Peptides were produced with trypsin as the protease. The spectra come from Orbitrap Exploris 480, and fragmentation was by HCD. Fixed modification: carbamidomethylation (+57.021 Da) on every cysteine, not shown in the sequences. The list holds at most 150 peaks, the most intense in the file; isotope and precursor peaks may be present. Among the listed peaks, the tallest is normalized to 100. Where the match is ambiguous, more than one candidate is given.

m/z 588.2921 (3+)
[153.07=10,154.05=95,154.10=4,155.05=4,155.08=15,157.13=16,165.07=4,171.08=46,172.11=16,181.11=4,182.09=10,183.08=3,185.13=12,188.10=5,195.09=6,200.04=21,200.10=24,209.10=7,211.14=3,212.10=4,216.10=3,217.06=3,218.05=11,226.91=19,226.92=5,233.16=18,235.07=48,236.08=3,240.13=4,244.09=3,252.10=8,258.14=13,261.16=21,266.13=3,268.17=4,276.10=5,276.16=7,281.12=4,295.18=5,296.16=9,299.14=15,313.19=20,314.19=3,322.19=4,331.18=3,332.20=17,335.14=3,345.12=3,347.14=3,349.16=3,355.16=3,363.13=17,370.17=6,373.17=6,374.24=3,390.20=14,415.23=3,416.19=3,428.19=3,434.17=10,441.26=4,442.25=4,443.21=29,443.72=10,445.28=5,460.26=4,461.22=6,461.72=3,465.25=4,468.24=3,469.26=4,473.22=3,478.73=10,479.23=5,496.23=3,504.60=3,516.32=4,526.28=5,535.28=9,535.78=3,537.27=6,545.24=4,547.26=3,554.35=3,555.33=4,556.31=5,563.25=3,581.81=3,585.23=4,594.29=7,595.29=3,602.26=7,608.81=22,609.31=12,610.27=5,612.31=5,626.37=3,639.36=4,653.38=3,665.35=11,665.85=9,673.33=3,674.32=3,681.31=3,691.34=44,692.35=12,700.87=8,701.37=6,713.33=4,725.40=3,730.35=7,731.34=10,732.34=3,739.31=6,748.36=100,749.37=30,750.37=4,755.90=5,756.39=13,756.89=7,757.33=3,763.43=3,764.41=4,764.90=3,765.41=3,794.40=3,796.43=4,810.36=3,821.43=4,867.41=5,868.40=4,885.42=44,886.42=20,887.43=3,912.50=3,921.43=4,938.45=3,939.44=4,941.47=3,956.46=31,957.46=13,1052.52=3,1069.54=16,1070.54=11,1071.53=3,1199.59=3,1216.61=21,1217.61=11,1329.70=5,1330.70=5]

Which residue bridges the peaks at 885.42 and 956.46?
Gap: 71.04 | Match: alanine (A) | Residue mass: 71.04

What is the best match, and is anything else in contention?
SM(+15.99)QAIFLAHGPGFNEK, confident, 99%

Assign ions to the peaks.
  276.16 y2
  390.20 y3
  537.27 y4
  594.29 y5
  691.34 y6
  748.36 y7
  885.42 y8
  443.21 y8++
  956.46 y9
  478.73 y9++
  1069.54 y10
  535.28 y10++
  1216.61 y11
  608.81 y11++
  1329.70 y12
  665.35 y12++
  700.87 y13++
  764.90 y14++
  235.07 b2
  363.13 b3
  434.17 b4
  547.26 b5
  258.14 y2-H2O
  373.17 y3-NH3
  673.33 y6-H2O
  674.32 y6-NH3
  730.35 y7-H2O
  731.34 y7-NH3
  867.41 y8-H2O
  868.40 y8-NH3
  938.45 y9-H2O
  939.44 y9-NH3
  1052.52 y10-NH3
  526.28 y10-H2O++
  1199.59 y11-NH3
  755.90 y14-H2O++
  756.39 y14-NH3++
  171.08 b2-CH4SO
  217.06 b2-H2O
  299.14 b3-CH4SO
  345.12 b3-H2O
  370.17 b4-CH4SO
  335.14 a3
  155.08 int. GP
  157.13 int. AI-CO
  172.11 int. QA-CO
  181.11 int. AH-CO
  185.13 int. AI
  195.09 int. HG
  200.10 int. QA
  209.10 int. AH
  212.10 int. GPG
  216.10 int. NE-CO
  233.16 int. IF-CO
  244.09 int. NE
  261.16 int. IF
  266.13 int. AHG
  276.10 int. M(+15.99)Q
  313.19 int. QAI
  322.19 int. LAH
  332.20 int. AIF
  347.14 int. M(+15.99)QA
  349.16 int. HGPG
  374.24 int. IFL
  416.19 int. PGFN
  445.28 int. AIFL
  460.26 int. QAIF
  469.26 int. FLAH
  545.24 int. PGFNE
  236.08 b2 isotope
  314.19 int. QAI isotope
  443.72 y8++ isotope
  479.23 y9++ isotope
  535.78 y10++ isotope
  595.29 y5 isotope
  609.31 y11++ isotope
  665.85 y12++ isotope
  692.35 y6 isotope
  701.37 y13++ isotope
  732.34 y7-NH3 isotope
  749.37 y7 isotope
  750.37 y7 2nd isotope
  756.89 y14-NH3++ isotope
  765.41 y14++ isotope
  886.42 y8 isotope
  887.43 y8 2nd isotope
  957.46 y9 isotope
  1070.54 y10 isotope
  1217.61 y11 isotope
  1330.70 y12 isotope

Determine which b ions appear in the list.
b2, b3, b4 and b5.